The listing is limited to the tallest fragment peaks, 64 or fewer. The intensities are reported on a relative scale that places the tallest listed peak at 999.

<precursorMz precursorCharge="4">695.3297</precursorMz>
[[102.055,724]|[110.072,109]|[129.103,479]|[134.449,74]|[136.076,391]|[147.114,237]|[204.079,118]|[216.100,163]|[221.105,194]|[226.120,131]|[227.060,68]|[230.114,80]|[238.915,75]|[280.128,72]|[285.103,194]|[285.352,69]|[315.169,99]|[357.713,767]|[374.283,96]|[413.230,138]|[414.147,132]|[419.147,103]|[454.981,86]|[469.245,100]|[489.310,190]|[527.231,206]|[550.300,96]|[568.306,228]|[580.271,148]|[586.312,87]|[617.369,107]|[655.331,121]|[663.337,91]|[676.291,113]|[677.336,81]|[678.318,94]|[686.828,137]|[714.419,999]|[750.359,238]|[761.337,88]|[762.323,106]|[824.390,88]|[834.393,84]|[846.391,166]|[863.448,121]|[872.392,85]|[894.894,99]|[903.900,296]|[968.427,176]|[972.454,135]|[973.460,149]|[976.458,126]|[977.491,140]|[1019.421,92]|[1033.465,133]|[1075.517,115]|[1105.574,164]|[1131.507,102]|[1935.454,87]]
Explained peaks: {"147.114": "y1 +K", "374.283": "y3 +KV", "489.310": "y4 +D", "617.369": "y5 +Q", "714.419": "y6 +P", "357.713": "y6^2", "824.390": "y14^2", "527.231": "b4", "761.337": "b6 +YA", "1131.507": "b9 +EQL", "846.391": "b14^2", "903.900": "b15^2 +D", "968.427": "b16^2 +E", "129.103": "y1-H2O", "413.230": "y7-H2O^2", "686.828": "y12-H2O^2", "894.894": "b15-H2O^2", "226.120": "int PQ", "419.147": "int TSDD", "469.245": "int PQDK", "102.055": "Imm-E", "110.072": "Imm-H", "136.076": "Imm-Y"}
Interpretation: YPEHYAEQLKETSDDEEPQDKVK
Match confidence: 99%
Other candidates: n/a
Molecular formula: C120H180N30O46; Share of listed intensity explained: 58%; Protein match: Mitochondrial intermembrane space import and assembly protein 40 (MIA40, P36046); Protein positions: 344-366; Precursor neutral mass: 2777.290 Da; Residues the ladder does not order: Y1-H4, Y5-A6, E7-L9, K10-D14, K21-V22

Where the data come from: Sampled organism(s): Saccharomyces cerevisiae. Sample details: material: mitochondria; genotype: wild type; method: Orbitrap Exploris 480, DDA positive mode. The peptides result from digestion with trypsin. Fragmentation technique: HCD.